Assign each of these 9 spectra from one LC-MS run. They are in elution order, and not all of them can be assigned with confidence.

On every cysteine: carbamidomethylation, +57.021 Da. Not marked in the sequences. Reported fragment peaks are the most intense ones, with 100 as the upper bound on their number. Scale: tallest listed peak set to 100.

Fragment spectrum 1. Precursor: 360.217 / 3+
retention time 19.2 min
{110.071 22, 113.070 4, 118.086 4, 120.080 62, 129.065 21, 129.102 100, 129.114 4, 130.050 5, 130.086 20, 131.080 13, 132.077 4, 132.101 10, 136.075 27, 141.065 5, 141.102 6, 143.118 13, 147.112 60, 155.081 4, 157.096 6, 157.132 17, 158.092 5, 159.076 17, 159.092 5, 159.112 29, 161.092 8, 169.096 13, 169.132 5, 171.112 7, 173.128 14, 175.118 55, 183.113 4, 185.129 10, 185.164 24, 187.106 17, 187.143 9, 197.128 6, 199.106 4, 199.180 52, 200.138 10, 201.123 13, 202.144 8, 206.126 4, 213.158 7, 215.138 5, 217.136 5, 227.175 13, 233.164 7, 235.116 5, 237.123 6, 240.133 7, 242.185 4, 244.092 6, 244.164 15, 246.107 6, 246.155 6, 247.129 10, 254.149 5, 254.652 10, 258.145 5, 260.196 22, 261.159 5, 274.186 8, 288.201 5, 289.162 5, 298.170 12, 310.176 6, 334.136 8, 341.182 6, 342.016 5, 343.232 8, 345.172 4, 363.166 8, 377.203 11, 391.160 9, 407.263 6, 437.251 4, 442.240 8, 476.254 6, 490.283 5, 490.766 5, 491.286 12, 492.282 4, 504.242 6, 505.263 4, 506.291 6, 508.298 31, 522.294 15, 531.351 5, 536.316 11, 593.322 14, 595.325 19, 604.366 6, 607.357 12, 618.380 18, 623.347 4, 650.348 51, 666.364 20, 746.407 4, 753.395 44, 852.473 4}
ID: LIVSASPHVR (confidence 99%)
Mods: none; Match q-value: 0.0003; Neutral mass: 1077.629 Da
Peak labels: {"y1": 175.118, "a2": 199.180, "y7": 753.395, "y4": 508.298, "imm H": 110.071, "y6": 666.364, "y5": 595.325, "b2": 227.175, "y5++": 298.170, "y7++": 377.203, "y4++": 254.652, "y2": 274.186, "internal VSA-H2O": 240.133, "internal SAS": 246.107, "y1-NH3": 158.092, "internal VSA": 258.145, "y5-H2O++": 289.162, "y8": 852.473, "imm R": 129.114, "y3++": 206.126}

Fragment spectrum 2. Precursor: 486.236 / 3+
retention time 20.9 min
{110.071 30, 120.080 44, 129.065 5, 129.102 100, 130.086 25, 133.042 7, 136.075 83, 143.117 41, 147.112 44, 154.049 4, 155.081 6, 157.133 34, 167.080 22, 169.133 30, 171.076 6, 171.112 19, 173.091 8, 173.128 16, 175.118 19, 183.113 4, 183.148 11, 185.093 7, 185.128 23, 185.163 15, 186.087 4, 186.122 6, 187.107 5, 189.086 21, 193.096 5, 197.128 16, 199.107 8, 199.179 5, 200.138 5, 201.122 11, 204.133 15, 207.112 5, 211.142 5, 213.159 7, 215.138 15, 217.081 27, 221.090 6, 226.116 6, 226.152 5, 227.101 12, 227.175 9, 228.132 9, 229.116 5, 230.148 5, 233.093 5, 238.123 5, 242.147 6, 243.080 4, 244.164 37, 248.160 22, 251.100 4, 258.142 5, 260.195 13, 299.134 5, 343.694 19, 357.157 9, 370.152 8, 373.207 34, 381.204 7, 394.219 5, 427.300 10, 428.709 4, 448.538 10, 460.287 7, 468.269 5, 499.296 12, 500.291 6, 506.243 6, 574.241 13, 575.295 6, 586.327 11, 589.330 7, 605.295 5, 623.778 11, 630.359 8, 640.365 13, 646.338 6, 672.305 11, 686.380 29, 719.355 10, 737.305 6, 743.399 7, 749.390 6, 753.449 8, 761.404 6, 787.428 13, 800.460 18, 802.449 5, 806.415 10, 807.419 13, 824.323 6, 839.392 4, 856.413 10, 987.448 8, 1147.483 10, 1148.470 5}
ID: IPVCMHNVEETK (confidence 99%)
Mods: only the fixed ones; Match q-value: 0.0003; Neutral mass: 1455.686 Da
Peak labels: {"y1-H2O": 129.102, "y1": 147.112, "imm H": 110.071, "y1-NH3": 130.086, "y2": 248.160, "y9++": 574.241, "y11++": 672.305, "a2": 183.148, "y10++": 623.778, "y11+++": 448.538, "y7": 856.413, "y9": 1147.483, "y6": 719.355, "y8": 987.448, "imm C(cam)": 133.042, "y4": 506.243, "y2-H2O": 230.148, "b2": 211.142, "y7++": 428.709, "y7-NH3": 839.392}

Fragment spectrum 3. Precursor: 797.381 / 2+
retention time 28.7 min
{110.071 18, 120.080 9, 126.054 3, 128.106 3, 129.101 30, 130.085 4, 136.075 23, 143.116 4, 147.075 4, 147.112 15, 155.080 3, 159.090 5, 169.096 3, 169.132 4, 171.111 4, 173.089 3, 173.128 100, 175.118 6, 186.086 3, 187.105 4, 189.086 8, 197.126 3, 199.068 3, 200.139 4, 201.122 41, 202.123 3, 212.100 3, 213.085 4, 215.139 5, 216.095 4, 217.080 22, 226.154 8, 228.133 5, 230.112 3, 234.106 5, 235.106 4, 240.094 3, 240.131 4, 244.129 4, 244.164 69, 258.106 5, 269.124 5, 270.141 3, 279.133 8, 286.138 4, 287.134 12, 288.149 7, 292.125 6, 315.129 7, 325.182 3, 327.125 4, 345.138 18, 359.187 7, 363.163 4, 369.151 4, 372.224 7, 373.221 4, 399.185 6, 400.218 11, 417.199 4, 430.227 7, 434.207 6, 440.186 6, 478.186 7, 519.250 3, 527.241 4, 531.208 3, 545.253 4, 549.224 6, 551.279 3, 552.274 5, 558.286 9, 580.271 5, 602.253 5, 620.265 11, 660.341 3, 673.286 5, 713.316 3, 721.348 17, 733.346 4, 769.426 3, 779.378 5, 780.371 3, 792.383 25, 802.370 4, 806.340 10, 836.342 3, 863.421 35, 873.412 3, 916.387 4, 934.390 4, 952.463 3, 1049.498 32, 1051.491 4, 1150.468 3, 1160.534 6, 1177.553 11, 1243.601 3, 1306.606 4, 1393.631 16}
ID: TVSEQWAAYQADPK (confidence 99%)
Mods: none; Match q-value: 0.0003; Neutral mass: 1592.747 Da
Peak labels: {"a2": 173.128, "y2": 244.164, "b2": 201.122, "y8": 863.421, "y9": 1049.498, "y1-H2O": 129.101, "y7": 792.383, "imm Y": 136.075, "internal SE": 217.080, "internal SEQ": 345.138, "y6": 721.348, "y12": 1393.631, "y1": 147.112, "y10": 1177.553, "y5": 558.286, "internal SE-CO": 189.086, "y2-H2O": 226.154, "y3": 359.187, "y4": 430.227, "internal QAD": 315.129, "b4-H2O": 399.185, "y10-NH3": 1160.534, "internal EQ": 258.106, "imm W": 159.090, "y10-H2O++": 580.271, "y11": 1306.606, "b4": 417.199, "b5": 545.253, "b7": 802.370, "b5-H2O": 527.241, "internal AYQ": 363.163, "internal DP": 213.085, "y1-NH3": 130.085, "internal AY": 235.106, "internal VS": 187.105, "internal EQ-CO": 230.112, "b3-H2O": 270.141, "internal SE-H2O": 199.068, "internal VS-H2O": 169.096, "internal EQ-H2O": 240.094, "b2 13C": 202.123, "b8": 873.412, "b6-H2O": 713.316}

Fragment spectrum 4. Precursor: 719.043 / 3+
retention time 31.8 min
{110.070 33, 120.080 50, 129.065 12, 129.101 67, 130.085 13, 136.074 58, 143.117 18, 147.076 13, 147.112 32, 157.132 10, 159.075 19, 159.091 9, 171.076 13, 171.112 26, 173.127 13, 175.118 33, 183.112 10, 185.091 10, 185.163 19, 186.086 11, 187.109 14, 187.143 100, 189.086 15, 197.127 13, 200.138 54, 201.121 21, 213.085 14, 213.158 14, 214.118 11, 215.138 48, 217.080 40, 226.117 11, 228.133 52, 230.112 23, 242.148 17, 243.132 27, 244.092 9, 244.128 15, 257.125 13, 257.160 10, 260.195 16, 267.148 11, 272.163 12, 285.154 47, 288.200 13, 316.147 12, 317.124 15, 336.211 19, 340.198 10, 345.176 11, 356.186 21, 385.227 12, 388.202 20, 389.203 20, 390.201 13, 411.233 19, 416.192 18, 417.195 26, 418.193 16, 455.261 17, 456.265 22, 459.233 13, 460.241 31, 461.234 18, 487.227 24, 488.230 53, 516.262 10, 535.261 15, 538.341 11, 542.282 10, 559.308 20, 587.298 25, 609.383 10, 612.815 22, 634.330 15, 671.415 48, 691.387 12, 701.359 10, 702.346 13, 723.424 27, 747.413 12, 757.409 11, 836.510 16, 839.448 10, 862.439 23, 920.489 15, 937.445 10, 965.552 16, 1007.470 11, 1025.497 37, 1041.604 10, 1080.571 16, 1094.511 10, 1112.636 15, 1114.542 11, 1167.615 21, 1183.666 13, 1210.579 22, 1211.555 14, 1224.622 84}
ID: TDVYENLHAAGVVDPAKVTR (confidence 90%)
Mods: none; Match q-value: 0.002; Neutral mass: 2154.107 Da
Peak labels: {"imm Y": 136.074, "y6": 671.415, "b2": 217.080, "y1": 175.118, "imm H": 110.070, "y6++": 336.211, "a2": 189.086, "y17++": 920.489, "y11": 1112.636, "y12": 1183.666, "b3": 316.147, "y10": 1041.604}

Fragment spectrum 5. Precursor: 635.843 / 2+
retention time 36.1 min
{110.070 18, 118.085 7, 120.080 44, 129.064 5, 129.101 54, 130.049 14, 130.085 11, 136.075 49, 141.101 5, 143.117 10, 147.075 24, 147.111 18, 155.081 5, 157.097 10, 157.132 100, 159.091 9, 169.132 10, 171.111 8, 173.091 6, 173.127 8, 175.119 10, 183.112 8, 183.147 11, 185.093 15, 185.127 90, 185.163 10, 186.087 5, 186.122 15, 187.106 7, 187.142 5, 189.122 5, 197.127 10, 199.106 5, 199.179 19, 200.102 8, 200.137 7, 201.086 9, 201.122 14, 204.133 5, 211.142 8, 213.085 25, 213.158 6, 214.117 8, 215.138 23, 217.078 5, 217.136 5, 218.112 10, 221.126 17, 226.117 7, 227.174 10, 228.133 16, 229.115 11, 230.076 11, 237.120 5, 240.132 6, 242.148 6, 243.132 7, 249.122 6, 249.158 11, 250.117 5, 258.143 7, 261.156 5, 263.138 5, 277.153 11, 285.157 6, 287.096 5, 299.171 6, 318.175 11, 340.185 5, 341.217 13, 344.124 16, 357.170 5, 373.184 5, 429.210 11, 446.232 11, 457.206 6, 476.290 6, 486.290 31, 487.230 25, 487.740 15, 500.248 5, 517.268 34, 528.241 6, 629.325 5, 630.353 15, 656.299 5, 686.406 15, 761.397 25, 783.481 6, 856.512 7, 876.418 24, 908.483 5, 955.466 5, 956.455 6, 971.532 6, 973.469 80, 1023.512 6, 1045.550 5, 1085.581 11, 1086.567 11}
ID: AIIPDMIAQGGGK (confidence 99%)
Mods: none; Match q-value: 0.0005; Neutral mass: 1269.671 Da
Peak labels: {"a2": 157.132, "b2": 185.127, "y10": 973.469, "y1-H2O": 129.101, "y6": 517.268, "y8": 761.397, "y9": 876.418, "y1": 147.111, "internal PDM": 344.124, "y7": 630.353, "y2-H2O": 186.122, "y5": 446.232, "y4": 318.175, "y5-NH3": 429.210, "y1-NH3": 130.085, "y2-NH3": 187.106, "internal IPDM": 457.206, "y3": 261.156, "y6-NH3": 500.248, "y2": 204.133, "internal PDMIAQ": 656.299, "y10-H2O": 955.466}
Probable second peptide in the scan: AINDGISLPIEK [z=2] - b3 299.171, y4 486.290, y6 686.406, y8 856.512, y9 971.532, y10 1085.581

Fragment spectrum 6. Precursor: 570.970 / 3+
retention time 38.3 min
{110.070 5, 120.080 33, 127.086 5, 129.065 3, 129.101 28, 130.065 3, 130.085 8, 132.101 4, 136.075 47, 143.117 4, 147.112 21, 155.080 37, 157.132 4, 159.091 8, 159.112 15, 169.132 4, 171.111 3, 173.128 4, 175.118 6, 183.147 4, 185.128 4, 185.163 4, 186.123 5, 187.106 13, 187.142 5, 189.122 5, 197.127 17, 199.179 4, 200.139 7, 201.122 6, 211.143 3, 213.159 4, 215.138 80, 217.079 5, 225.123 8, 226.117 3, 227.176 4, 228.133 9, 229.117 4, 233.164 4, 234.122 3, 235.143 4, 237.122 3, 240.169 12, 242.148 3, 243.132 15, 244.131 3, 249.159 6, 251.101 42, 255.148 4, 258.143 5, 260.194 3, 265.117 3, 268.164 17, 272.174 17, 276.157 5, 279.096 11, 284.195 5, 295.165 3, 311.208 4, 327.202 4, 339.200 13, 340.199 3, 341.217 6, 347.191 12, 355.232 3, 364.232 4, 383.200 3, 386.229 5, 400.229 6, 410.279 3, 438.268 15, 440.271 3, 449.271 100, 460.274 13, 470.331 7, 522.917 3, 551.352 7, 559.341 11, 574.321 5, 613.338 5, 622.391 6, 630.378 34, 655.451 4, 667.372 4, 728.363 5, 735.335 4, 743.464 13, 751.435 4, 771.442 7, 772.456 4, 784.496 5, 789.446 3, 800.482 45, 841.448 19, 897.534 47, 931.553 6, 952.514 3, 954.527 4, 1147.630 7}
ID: DYVSVSEFEGKPILK (confidence 99%)
Mods: none; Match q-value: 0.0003; Neutral mass: 1709.888 Da
Peak labels: {"imm Y": 136.075, "a2": 251.101, "imm F": 120.080, "y1-H2O": 129.101, "y1": 147.112, "b2": 279.096, "y1-NH3": 130.085, "y4": 470.331, "y10": 1147.630, "y8": 931.553, "y7": 784.496, "y10++": 574.321, "y3++": 187.142, "y6": 655.451, "y12++": 667.372, "y2": 260.194}

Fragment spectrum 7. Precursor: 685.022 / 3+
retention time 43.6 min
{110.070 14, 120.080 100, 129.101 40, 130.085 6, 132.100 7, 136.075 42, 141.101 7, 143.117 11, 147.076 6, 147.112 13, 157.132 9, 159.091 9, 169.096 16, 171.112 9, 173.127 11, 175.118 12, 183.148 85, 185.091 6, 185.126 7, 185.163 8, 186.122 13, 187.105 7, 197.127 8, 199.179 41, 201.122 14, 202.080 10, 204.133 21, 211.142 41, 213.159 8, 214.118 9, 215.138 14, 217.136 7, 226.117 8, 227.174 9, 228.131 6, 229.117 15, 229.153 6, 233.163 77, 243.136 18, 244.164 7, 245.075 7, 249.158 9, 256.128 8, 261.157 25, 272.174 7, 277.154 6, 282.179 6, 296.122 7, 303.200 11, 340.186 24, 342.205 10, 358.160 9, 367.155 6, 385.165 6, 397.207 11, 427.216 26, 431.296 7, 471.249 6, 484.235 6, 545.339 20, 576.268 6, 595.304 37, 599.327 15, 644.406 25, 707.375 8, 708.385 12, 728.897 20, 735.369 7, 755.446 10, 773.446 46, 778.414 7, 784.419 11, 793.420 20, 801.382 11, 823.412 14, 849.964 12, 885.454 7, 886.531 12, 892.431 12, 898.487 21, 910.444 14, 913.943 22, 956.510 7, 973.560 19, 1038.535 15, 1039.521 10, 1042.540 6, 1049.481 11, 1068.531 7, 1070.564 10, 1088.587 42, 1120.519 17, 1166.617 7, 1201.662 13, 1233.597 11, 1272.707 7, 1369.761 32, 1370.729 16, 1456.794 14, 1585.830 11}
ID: LIDELVHLASEEKDNATR (confidence 90%)
Mods: none; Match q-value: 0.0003; Neutral mass: 2052.044 Da
Peak labels: {"a2": 199.179, "y16++": 913.943, "y10": 1120.519, "imm H": 110.070, "y1": 175.118, "y11": 1233.597, "y9": 1049.481, "b3": 342.205, "b2": 227.174, "y13++": 735.369, "y5": 576.268}

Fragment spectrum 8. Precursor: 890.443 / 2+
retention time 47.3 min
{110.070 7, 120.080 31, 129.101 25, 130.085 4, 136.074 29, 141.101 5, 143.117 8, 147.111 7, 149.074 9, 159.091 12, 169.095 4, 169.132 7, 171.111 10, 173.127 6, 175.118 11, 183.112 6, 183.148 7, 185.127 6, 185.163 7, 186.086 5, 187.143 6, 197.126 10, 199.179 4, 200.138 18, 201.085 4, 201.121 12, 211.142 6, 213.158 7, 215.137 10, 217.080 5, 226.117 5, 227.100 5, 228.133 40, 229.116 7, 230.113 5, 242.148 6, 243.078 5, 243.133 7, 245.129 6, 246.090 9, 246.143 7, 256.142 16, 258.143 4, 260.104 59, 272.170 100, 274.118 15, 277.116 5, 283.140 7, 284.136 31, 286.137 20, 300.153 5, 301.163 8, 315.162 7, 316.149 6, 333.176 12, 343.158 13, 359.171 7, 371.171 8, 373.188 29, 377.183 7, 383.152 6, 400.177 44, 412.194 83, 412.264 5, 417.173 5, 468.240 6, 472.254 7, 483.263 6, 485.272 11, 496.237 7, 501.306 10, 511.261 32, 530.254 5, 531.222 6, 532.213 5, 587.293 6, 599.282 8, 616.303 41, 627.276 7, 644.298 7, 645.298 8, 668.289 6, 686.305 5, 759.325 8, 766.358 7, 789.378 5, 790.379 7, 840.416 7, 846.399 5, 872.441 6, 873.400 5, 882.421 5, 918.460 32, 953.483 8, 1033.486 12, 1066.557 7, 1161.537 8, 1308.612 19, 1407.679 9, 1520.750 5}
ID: MQIVFQDPYASLDPR (confidence 99%)
Mods: none; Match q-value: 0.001; Neutral mass: 1778.871 Da
Peak labels: {"y2": 272.170, "b2": 260.104, "y8": 918.460, "imm F": 120.080, "imm Y": 136.074, "b3": 373.188, "y11": 1308.612, "y9": 1033.486, "y1": 175.118, "y12": 1407.679, "y10": 1161.537, "b4": 472.254, "internal SLD": 316.149, "b2-NH3": 243.078, "y13": 1520.750}

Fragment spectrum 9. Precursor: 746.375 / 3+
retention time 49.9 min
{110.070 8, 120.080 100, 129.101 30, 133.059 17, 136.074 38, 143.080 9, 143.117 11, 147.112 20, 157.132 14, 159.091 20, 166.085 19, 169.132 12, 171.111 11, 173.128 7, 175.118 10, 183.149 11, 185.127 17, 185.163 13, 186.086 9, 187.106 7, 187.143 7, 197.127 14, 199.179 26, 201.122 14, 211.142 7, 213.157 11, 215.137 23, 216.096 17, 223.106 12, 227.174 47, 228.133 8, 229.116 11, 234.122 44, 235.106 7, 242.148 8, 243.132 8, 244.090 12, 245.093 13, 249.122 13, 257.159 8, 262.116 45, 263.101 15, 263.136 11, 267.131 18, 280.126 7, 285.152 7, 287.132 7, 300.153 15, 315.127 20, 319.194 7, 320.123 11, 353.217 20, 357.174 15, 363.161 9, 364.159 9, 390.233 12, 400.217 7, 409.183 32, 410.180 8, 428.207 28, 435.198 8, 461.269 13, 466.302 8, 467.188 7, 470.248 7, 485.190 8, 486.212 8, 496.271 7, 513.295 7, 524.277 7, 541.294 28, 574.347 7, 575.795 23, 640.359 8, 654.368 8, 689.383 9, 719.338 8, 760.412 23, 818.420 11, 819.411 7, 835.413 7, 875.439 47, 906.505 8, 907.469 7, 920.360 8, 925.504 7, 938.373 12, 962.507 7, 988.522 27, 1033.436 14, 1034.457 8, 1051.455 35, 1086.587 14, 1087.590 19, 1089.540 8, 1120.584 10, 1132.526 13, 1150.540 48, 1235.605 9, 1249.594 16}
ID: ELAAEGHDDLVVLDADLAAATK (confidence 45%); or ELAAEGHDDIVVLDADLAAATK (confidence 45%)
The I/L forms fit the peaks equally well.
Neutral mass: 2236.103 Da
Peak labels (top candidate): {"b11": 1150.540, "y9": 875.439, "b10": 1051.455, "y1-H2O": 129.101, "y10": 988.522, "y8": 760.412, "a2": 215.137, "y1": 147.112, "y11": 1087.590, "b12": 1249.594, "internal LDA": 300.153, "b11-H2O": 1132.526, "y5": 461.269, "y4": 390.233, "b9": 938.373, "y7": 689.383, "b9-H2O": 920.360, "b2": 243.132, "imm H": 110.070, "y3": 319.194, "y4-NH3++": 187.106, "y6": 574.347}

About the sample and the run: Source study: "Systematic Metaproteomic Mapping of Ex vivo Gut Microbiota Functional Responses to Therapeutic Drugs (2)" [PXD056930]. For digestion, trypsin was used. Which instrument and fragmentation? Orbitrap Exploris 480 and HCD.